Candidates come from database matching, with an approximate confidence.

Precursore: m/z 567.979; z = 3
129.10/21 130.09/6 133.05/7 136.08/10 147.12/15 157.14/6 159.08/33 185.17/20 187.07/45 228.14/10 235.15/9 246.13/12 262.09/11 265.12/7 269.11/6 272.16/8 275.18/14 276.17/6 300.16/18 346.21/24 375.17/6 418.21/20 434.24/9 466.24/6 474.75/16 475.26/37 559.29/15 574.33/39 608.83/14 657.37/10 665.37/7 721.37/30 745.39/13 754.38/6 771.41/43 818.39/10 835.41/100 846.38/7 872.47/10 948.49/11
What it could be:
#1 VIC[Carbamidomethyl]ITAGTAQKPGETR, probability 0.90
Modifications: carbamidomethylation on C3; Elemental formula: C71H124N22O24S; Backbone bonds with an ion: 5 of 15; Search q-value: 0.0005; Taxon: Brochothrix thermosphacta; Neutral mass: 1700.915 Da; Order not shown by the fragments: V1-I2, T5-K11, P12-E14, T15-R16
Explained peaks: 133.05: imm(C(cam)), 185.17: a2, 276.17: y2, 559.29: y5, 608.83: y12++, 665.37: y13++, 745.39: y14++

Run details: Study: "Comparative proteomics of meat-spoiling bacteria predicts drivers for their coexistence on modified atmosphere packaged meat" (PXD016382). Digest: trypsin. The fragmentation method was HCD, and the measurements were made on Q Exactive HF-X.